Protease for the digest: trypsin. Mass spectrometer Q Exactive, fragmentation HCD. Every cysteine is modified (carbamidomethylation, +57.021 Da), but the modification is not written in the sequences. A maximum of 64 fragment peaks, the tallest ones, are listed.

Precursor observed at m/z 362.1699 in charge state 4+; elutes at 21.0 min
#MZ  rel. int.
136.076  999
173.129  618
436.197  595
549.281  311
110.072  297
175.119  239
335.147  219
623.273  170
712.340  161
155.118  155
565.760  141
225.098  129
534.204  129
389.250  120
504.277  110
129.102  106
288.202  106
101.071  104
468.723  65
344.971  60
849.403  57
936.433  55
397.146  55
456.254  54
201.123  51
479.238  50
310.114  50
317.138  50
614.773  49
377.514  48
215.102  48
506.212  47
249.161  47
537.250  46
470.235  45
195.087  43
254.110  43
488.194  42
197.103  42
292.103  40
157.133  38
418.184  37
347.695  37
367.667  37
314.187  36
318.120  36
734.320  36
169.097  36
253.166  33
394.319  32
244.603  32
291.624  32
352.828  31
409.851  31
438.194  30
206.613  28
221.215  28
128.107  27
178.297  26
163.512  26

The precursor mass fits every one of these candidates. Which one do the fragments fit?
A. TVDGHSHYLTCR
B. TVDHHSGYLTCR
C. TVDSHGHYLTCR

A

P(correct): 0.99
Fragment matches:
immonium Y	136.08
a(2)	173.13
y(3)	436.20
y(4)	549.28
immonium H	110.07
y(1)	175.12
y(2)	335.15
y(10)(2+)	623.27
y(5)	712.34
y(9)(2+)	565.76
int(HS)	225.10
y(7)(2+)	468.72
y(6)	849.40
y(7)	936.43
int(DGHS)	397.15
b(2)	201.12
int(DGH)	310.11
y(2)-18	317.14
y(9)(3+)	377.51
int(VD)	215.10
y(8)(2+)	537.25
int(GH)	195.09
int(HS-28)	197.10
y(3)-18	418.18
b(7)(2+)	367.67
y(2)-17	318.12
b(7)	734.32